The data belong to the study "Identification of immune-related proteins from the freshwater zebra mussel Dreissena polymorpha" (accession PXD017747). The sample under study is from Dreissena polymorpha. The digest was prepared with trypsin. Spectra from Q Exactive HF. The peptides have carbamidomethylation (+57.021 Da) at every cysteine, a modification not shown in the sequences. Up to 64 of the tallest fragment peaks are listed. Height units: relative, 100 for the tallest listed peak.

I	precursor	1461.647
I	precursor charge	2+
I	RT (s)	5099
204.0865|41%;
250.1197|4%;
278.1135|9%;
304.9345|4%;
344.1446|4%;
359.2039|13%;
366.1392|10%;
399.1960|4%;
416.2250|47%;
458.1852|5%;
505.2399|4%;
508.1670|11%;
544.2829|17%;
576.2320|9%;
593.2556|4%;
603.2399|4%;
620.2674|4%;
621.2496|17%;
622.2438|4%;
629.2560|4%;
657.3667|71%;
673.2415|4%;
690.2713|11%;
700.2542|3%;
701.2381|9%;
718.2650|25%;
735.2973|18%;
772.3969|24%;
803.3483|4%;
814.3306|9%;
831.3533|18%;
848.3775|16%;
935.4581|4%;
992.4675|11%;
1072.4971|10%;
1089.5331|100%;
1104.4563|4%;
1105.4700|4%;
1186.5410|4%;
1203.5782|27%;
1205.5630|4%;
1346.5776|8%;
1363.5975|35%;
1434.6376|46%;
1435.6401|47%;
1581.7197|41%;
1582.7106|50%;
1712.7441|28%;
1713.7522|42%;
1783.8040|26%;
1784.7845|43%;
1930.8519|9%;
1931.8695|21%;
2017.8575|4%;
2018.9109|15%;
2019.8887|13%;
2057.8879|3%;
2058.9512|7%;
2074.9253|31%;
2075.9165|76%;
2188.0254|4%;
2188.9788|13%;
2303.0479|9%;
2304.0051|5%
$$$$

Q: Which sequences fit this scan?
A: LDDNYNIGSFAMFACNPGYDLQGPSR (confident, 99%)

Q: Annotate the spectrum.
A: 359.20 y3 +PSR | 416.23 y4 +G | 544.28 y5 +Q | 657.37 y6 +L | 772.40 y7 +D | 935.46 y8 +Y | 992.47 y9 +G | 1089.53 y10 +P | 1203.58 y11 +N | 1363.60 y12 +C | 1434.64 y13 +A | 1581.72 y14 +F | 1712.74 y15 +M | 1783.80 y16 +A | 1930.85 y17 +F | 2017.86 y18 +S | 2074.93 y19 +G | 2188.03 y20 +I | 344.14 b3 +LDD | 458.19 b4 +N | 621.25 b5 +Y | 735.30 b6 +N | 848.38 b7 +I | 399.20 y4-NH3 | 1072.50 y10-NH3 | 1186.54 y11-NH3 | 1346.58 y12-NH3 | 2057.89 y19-NH3 | 603.24 b5-H2O | 718.27 b6-NH3 | 831.35 b7-NH3 | 593.26 a5 | 250.12 int NY-CO | 278.11 int NY | 505.24 int NYNI | 508.17 int DDNY | 1435.64 y13 13C | 1582.71 y14 13C | 1713.75 y15 13C | 2075.92 y19 13C

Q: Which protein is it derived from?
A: Sushi, von Willebrand factor type A, EGF and pentraxin domain-containing protein 1 (DPMN_153624, A0A9D4J685), residues 96 to 121.

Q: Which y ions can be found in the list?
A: y3, y4, y5, y6, y7, y8, y9, y10, y11, y12, y13, y14, y15, y16, y17, y18, y19 and y20.

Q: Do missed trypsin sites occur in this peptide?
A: No site was missed.